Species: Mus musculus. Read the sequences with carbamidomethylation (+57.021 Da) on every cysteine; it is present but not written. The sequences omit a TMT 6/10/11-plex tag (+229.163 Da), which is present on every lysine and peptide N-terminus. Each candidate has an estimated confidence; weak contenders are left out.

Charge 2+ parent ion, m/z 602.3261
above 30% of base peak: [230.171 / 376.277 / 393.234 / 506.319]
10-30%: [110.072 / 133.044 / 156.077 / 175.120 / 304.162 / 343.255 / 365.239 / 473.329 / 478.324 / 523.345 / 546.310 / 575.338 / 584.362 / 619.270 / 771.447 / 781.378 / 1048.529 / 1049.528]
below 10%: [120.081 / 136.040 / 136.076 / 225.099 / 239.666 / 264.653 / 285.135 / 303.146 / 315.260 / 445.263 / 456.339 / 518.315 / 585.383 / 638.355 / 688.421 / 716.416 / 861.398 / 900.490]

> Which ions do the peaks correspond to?
y1 at 175.120, whole tag at 230.171, y2 at 304.162, a1 at 315.260, b1 at 343.255, b2 at 456.339, b3 at 585.383, y5 at 619.270, b5 at 771.447, y7 at 861.398, b6 at 900.490

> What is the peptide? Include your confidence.
LLEGEEER (0.85) or LLEGEEQ(+0.98)R (0.05)
More than one sequence is compatible with the scan.

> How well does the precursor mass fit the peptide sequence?
A theoretical m/z of 602.3246 puts the error at +2.6 ppm.

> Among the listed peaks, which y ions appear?
y1, y2, y5 and y7.